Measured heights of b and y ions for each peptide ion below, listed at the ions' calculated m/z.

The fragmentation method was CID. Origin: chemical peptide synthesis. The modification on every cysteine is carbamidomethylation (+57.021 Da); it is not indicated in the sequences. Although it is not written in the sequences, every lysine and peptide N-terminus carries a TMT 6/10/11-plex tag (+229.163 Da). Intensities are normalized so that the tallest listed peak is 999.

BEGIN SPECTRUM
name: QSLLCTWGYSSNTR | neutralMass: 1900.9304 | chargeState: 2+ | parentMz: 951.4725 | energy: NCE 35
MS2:
> 276.167 20 = y2,
> 358.229 390 = b1,
> 390.210 50 = y3,
> 445.261 500 = b2,
> 477.242 80 = y4,
> 485.723 20 = y8++,
> 558.345 639 = b3,
> 564.274 230 = y5,
> 616.262 10 = y10++,
> 671.429 689 = b4,
> 672.804 130 = y11++,
> 727.337 180 = y6,
> 772.862 20 = y13++,
> 784.358 629 = y7,
> 831.460 450 = b5,
> 932.507 470 = b6,
> 970.438 470 = y8,
> 1071.485 559 = y9,
> 1118.587 250 = b7,
> 1175.608 300 = b8,
> 1231.516 999 = y10,
> 1338.671 320 = b9,
> 1344.600 619 = y11,
> 1425.703 130 = b10,
> 1457.684 290 = y12,
> 1512.735 50 = b11,
> 1544.716 729 = y13,
> 1626.778 50 = b12,
> 1727.826 110 = b13
END SPECTRUM

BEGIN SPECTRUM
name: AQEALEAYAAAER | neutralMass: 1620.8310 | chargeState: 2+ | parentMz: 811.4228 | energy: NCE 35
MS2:
> 301.207 304 = b1,
> 375.199 43 = y3,
> 429.266 391 = b2,
> 446.236 43 = y4,
> 517.273 130 = y5,
> 558.308 608 = b3,
> 629.346 739 = b4,
> 680.336 261 = y6,
> 742.430 521 = b5,
> 751.373 999 = y7,
> 871.472 869 = b6,
> 880.416 391 = y8,
> 942.509 652 = b7,
> 993.500 391 = y9,
> 1064.537 782 = y10,
> 1105.573 391 = b8,
> 1176.610 391 = b9,
> 1193.580 304 = y11,
> 1247.647 217 = b10,
> 1318.684 130 = b11,
> 1321.638 434 = y12,
> 1447.727 348 = b12
END SPECTRUM

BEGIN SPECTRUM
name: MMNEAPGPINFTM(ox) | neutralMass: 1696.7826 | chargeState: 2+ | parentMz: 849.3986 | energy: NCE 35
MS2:
> 267.101 20 = y2,
> 414.169 20 = y3,
> 492.251 20 = b2,
> 528.212 90 = y4,
> 606.294 10 = b3,
> 735.337 140 = b4,
> 738.349 70 = y6,
> 795.371 90 = y7,
> 806.374 999 = b5,
> 892.423 879 = y8,
> 903.427 20 = b6,
> 960.448 50 = b7,
> 963.460 130 = y9,
> 1092.503 10 = y10,
> 1170.585 190 = b9,
> 1206.546 10 = y11,
> 1284.628 50 = b10,
> 1431.696 60 = b11,
> 1532.744 10 = b12
END SPECTRUM

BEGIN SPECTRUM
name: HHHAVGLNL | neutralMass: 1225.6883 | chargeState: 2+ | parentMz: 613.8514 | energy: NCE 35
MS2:
> 246.145 75 = y2,
> 356.696 581 = b4++,
> 359.229 134 = y3,
> 362.211 15 = y7++,
> 367.229 149 = b1,
> 406.230 224 = b5++,
> 416.250 89 = y4,
> 430.741 45 = y8++,
> 434.741 343 = b6++,
> 491.283 522 = b7++,
> 504.288 313 = b2,
> 515.319 149 = y5,
> 548.304 999 = b8++,
> 586.356 447 = y6,
> 641.347 194 = b3,
> 712.384 224 = b4,
> 723.415 179 = y7,
> 811.452 179 = b5,
> 860.474 60 = y8,
> 868.474 45 = b6,
> 981.558 60 = b7
END SPECTRUM

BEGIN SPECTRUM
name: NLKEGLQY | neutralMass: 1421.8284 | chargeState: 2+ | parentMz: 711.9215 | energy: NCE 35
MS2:
> 344.213 60 = b1,
> 457.297 30 = b2,
> 472.302 270 = b4++,
> 500.813 140 = b5++,
> 540.319 170 = y7++,
> 557.355 320 = b6++,
> 621.385 999 = b7++,
> 814.555 30 = b3,
> 943.598 20 = b4,
> 966.546 50 = y6,
> 1000.619 20 = b5,
> 1079.630 50 = y7,
> 1113.703 70 = b6
END SPECTRUM

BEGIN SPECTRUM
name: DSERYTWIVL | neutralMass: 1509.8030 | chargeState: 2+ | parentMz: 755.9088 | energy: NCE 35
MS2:
> 231.170 10 = y2,
> 345.197 50 = b1,
> 432.229 10 = b2,
> 491.246 30 = b6++,
> 540.298 20 = y8++,
> 561.272 70 = b3,
> 584.285 350 = b7++,
> 640.827 999 = b8++,
> 690.361 659 = b9++,
> 717.373 30 = b4,
> 950.546 50 = y7,
> 981.484 20 = b6,
> 1079.588 10 = y8,
> 1166.620 70 = y9,
> 1167.563 100 = b7,
> 1280.647 100 = b8
END SPECTRUM

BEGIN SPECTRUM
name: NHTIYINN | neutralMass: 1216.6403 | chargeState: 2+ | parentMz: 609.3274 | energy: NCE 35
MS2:
> 344.213 20 = b1,
> 348.206 40 = b4++,
> 360.188 50 = y3,
> 429.737 90 = b5++,
> 481.272 90 = b2,
> 486.279 390 = b6++,
> 523.251 240 = y4,
> 543.301 999 = b7++,
> 582.320 120 = b3,
> 636.335 30 = y5,
> 695.404 579 = b4,
> 737.383 30 = y6,
> 858.467 290 = b5,
> 874.442 20 = y7,
> 971.551 30 = b6
END SPECTRUM

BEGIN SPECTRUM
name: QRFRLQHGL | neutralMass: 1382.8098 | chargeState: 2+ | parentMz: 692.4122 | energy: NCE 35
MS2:
> 326.182 285 = y3,
> 358.229 143 = b1,
> 435.751 95 = y7++,
> 454.241 48 = y4,
> 514.330 523 = b2,
> 529.825 380 = b6++,
> 567.325 190 = y5,
> 598.354 571 = b7++,
> 626.865 999 = b8++,
> 661.398 428 = b3,
> 723.426 95 = y6,
> 817.499 95 = b4,
> 870.494 571 = y7,
> 930.583 95 = b5,
> 1026.596 48 = y8,
> 1058.642 95 = b6
END SPECTRUM

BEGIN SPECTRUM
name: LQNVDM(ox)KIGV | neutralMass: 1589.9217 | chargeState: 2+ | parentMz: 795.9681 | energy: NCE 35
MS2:
> 652.376 500 = b7++,
> 684.424 250 = b4,
> 708.918 999 = b8++,
> 737.429 500 = b9++,
> 799.451 500 = b5
END SPECTRUM

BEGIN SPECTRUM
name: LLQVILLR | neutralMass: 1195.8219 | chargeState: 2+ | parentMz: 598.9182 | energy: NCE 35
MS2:
> 175.119 160 = y1,
> 288.203 40 = y2,
> 343.254 450 = b1,
> 401.287 80 = y3,
> 456.338 290 = b2,
> 514.371 140 = y4,
> 584.397 529 = b3,
> 613.440 170 = y5,
> 683.465 999 = b4,
> 741.498 450 = y6,
> 796.549 929 = b5,
> 854.582 969 = y7,
> 909.633 889 = b6,
> 1022.718 330 = b7
END SPECTRUM

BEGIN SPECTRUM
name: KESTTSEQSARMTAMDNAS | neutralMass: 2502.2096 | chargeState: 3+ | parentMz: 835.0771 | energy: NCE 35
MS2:
> 358.739 20 = b2++,
> 402.255 20 = b3++,
> 503.303 30 = b5++,
> 537.197 10 = y5,
> 546.819 30 = b6++,
> 587.428 10 = b1,
> 608.234 10 = y6,
> 611.340 60 = b7++,
> 641.779 10 = y12++,
> 675.369 70 = b8++,
> 706.301 30 = y13++,
> 709.282 20 = y7,
> 716.471 20 = b2,
> 718.885 60 = b9++,
> 749.817 10 = y14++,
> 754.404 40 = b10++,
> 800.341 999 = y15++,
> 803.503 500 = b3,
> 897.975 40 = b12++,
> 948.498 90 = b13++,
> 984.017 150 = b14++,
> 1049.537 180 = b15++,
> 1067.461 20 = y10,
> 1107.051 160 = b16++,
> 1154.493 20 = y11,
> 1164.072 130 = b17++,
> 1199.591 10 = b18++,
> 1282.551 10 = y12
END SPECTRUM

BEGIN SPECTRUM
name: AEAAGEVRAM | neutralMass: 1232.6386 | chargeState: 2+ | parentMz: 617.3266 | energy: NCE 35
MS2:
> 221.095 10 = y2,
> 301.207 70 = b1,
> 377.197 20 = y3,
> 402.705 40 = y8++,
> 430.250 180 = b2,
> 476.265 949 = y4,
> 501.287 100 = b3,
> 507.283 480 = b8++,
> 542.801 120 = b9++,
> 572.324 140 = b4,
> 605.308 20 = y5,
> 629.346 110 = b5,
> 662.329 60 = y6,
> 733.366 80 = y7,
> 758.388 999 = b6,
> 804.403 210 = y8,
> 857.457 100 = b7,
> 933.446 120 = y9
END SPECTRUM

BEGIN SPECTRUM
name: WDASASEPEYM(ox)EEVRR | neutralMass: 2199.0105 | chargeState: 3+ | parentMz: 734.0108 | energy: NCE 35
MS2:
> 531.276 500 = b2,
> 612.788 500 = y9++,
> 689.346 166 = b4,
> 835.409 500 = y6,
> 976.457 999 = b7,
> 1013.457 333 = b15++,
> 1202.553 166 = b9
END SPECTRUM